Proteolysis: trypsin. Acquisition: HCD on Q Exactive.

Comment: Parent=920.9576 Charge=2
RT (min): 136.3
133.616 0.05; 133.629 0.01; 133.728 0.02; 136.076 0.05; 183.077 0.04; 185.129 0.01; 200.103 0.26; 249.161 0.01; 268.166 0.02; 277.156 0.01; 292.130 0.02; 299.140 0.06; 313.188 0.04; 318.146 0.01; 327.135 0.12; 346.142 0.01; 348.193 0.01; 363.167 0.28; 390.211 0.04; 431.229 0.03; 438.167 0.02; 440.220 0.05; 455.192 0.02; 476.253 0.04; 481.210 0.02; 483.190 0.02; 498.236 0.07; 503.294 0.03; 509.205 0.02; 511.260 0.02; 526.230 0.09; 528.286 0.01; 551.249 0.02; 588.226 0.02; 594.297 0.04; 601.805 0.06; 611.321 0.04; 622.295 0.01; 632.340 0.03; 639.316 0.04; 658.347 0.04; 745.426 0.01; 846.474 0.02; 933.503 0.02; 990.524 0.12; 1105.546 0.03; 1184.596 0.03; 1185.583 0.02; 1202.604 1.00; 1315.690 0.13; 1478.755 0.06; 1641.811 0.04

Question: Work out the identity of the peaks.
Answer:
136.08,immonium Y
183.08,b2-NH3+
200.10,b2+
249.16,internal-YL-CO
277.16,internal-YL
292.13,internal-QY
299.14,internal-YY-CO
327.14,internal-YY
346.14,b3-NH3+
363.17,b3+
390.21,y4+
440.22,internal-YYL
455.19,internal-QYY
498.24,a4+
503.29,y5+
509.21,b4-NH3+
526.23,b4+
601.81,y12++
611.32,a5+
622.30,b5-NH3+
632.34,y6+
639.32,b5+
658.35,y13++
745.43,y7+
846.47,y8+
933.50,y9+
990.52,y10+
1105.55,y11+
1184.60,y12-H2O+
1185.58,y12-NH3+
1202.60,y12+
1315.69,y13+
1478.76,y14+
1641.81,y15+

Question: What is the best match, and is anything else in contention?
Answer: AQYYLPDGSTIEIGSAR [99%]

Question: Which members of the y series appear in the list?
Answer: y4, y5, y6, y7, y8, y9, y10, y11, y12, y13, y14 and y15.

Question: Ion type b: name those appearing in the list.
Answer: b2, b3, b4 and b5.

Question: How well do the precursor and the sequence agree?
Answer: Using the theoretical m/z of 920.9574, one obtains an error of +0.2 ppm.